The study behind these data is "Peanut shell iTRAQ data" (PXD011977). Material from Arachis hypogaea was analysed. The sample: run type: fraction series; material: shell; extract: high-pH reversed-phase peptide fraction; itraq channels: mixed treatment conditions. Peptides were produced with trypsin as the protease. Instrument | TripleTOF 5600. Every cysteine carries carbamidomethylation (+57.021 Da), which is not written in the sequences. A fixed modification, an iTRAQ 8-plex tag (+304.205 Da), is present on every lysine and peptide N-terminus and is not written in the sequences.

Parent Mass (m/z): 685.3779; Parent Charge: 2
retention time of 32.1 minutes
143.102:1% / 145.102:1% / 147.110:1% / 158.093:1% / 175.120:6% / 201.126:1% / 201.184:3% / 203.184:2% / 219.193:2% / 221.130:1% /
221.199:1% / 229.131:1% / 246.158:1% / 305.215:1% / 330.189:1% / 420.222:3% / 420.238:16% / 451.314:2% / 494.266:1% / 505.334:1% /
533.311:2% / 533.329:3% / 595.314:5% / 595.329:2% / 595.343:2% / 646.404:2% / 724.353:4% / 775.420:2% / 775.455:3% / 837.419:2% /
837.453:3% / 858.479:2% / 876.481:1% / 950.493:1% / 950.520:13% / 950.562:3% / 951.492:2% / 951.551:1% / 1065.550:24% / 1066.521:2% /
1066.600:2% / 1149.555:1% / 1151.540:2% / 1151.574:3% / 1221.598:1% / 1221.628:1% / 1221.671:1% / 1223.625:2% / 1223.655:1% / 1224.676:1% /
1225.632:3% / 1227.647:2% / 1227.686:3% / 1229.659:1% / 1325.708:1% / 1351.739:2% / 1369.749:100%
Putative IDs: {"DLLETFTAR": "confident, 99%"}
Elemental formula: C54[13C]7H100N15[15N]O19 | Theoretical neutral mass: 1368.7556 Da | Precursor mass error: -10.5 ppm | Explained intensity: 64% | Bond coverage: 7 of 8 | Order taken from the database: F6-T7
Labelled peaks:
143.102:1% ? / 145.102:1% ? / 147.110:1% ? / 158.093:1% y1-NH3+ / 175.120:6% y1+ / 201.126:1% ? / 201.184:3% ? / 203.184:2% ? / 219.193:2% ? / 221.130:1% ? /
221.199:1% ? / 229.131:1% y2-NH3+ / 246.158:1% y2+ / 305.215:1% ? / 330.189:1% ? / 420.222:3% ? / 420.238:16% b1+ / 451.314:2% ? / 494.266:1% y4+ / 505.334:1% a2+ /
533.311:2% ? / 533.329:3% b2+ / 595.314:5% y5+ / 595.329:2% ? / 595.343:2% ? / 646.404:2% b3+ / 724.353:4% y6+ / 775.420:2% ? / 775.455:3% b4+ / 837.419:2% ? /
837.453:3% y7+ / 858.479:2% b5-H2O+ / 876.481:1% b5+ / 950.493:1% ? / 950.520:13% y8+ / 950.562:3% ? / 951.492:2% ? / 951.551:1% ? / 1065.550:24% ? / 1066.521:2% ? /
1066.600:2% ? / 1149.555:1% ? / 1151.540:2% ? / 1151.574:3% ? / 1221.598:1% ? / 1221.628:1% ? / 1221.671:1% ? / 1223.625:2% ? / 1223.655:1% ? / 1224.676:1% ? /
1225.632:3% ? / 1227.647:2% ? / 1227.686:3% ? / 1229.659:1% ? / 1325.708:1% ? / 1351.739:2% ? / 1369.749:100% precursor+